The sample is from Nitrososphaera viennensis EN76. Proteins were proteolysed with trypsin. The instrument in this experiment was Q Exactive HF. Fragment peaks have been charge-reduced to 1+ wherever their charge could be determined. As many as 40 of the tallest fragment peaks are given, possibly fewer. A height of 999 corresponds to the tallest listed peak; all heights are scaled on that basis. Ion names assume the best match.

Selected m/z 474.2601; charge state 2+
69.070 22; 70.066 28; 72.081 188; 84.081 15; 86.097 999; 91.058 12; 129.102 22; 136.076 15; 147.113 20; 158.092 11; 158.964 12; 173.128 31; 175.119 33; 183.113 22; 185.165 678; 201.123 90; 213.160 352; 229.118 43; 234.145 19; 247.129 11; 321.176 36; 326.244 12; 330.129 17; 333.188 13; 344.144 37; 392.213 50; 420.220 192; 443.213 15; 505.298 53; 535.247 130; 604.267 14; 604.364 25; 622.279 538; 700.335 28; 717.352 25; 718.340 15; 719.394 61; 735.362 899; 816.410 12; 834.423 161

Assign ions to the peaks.
y1 175.12; y3 333.19; y4 420.22; y5 535.25; y6 622.28; y7 735.36; y8 834.42; b2 213.16; b3 326.24; y1-NH3 158.09; y6-H2O 604.27; y7-H2O 717.35; y7-NH3 718.34; a2 185.17; int(IS-CO) 173.13; int(IS-H2O) 183.11; int(IS) 201.12; Imm-V 72.08; Imm-L/I 86.10

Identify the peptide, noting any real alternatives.
LVISDSTGR
Probability: 0.99

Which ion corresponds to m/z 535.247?
That peak, m/z 535.247, is y5: the last 5 residues (DSTGR), charge 1+.

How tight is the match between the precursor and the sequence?
Since the calculated m/z is 474.2615, the error works out to -2.9 ppm.

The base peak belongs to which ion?
m/z 86.097 is identified as Imm-L/I, representing the immonium ion of leucine or isoleucine.